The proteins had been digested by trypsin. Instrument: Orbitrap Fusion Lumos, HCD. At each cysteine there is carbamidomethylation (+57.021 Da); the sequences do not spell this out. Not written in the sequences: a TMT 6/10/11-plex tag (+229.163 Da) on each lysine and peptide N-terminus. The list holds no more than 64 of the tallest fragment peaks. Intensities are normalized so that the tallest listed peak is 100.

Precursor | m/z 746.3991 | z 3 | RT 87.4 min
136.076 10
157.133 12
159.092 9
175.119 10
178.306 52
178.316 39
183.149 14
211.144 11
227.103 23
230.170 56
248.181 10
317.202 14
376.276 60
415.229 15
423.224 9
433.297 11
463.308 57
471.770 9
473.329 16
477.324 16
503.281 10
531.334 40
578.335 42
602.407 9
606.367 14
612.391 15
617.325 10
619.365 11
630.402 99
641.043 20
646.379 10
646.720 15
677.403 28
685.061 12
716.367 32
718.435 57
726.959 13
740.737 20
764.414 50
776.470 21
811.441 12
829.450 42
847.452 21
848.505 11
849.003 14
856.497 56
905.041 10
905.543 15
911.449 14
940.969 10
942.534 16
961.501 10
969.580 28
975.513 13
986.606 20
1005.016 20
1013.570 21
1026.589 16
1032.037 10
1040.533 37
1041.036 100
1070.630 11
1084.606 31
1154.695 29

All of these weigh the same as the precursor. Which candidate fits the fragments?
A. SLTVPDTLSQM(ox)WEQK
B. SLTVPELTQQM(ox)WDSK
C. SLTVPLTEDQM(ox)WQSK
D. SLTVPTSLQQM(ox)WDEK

Best fit: B
Matched ions (b and y): 4 for A, 11 for B, 6 for C and 4 for D.

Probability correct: 0.99
Peak annotations:
| m/z | ion |
|---|---|
| 159.092 | imm(W) |
| 230.170 | whole tag |
| 317.202 | b1 |
| 376.276 | y1 |
| 463.308 | y2 |
| 531.334 | b3 |
| 578.335 | y3 |
| 602.407 | a4 |
| 612.391 | b4-H2O |
| 630.402 | b4 |
| 764.414 | y4 |
| 847.452 | y5-CH4SO |
| 856.497 | b6 |
| 911.449 | y5 |
| 969.580 | b7 |
| 975.513 | y6-CH4SO |
| 1070.630 | b8 |